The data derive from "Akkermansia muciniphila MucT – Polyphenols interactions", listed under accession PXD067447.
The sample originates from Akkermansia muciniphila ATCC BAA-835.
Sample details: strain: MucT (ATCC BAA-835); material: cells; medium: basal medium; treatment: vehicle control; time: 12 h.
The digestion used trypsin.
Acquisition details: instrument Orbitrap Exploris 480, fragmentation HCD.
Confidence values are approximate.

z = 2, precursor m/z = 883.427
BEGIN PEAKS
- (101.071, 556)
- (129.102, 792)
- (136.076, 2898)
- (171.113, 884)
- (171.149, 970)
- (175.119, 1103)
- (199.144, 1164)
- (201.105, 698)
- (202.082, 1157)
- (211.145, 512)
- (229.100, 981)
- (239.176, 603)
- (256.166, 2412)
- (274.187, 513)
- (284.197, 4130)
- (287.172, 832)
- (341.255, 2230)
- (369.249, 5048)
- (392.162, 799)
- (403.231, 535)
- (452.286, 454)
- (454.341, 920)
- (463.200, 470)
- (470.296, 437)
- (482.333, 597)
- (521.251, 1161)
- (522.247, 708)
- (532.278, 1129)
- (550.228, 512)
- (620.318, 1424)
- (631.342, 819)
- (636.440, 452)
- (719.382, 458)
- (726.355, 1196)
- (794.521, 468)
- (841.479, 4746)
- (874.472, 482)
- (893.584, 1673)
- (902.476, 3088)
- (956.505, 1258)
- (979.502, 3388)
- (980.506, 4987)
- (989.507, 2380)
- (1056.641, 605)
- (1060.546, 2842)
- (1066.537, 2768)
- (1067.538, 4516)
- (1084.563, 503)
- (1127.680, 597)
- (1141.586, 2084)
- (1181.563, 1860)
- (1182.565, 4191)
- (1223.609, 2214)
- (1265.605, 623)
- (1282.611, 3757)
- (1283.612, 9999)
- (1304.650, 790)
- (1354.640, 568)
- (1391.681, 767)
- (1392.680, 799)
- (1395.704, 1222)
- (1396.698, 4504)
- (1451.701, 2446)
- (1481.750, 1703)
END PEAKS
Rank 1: SGGLPMYASPMTVDALR
Estimated confidence: good
Calculated mass: 1764.8539 Da
Share of listed intensity explained: 18%
Backbone bonds with an ion: 8 of 16
Organism: Akkermansia muciniphila
Observed mass: 1764.839 Da
Assigned peaks:
136.08 → immonium Y
175.12 → y1
202.08 → b3
726.36 → y13++
902.48 → y8
989.51 → y9
1060.55 → y10
1223.61 → y11
1354.64 → y12
1451.70 → y13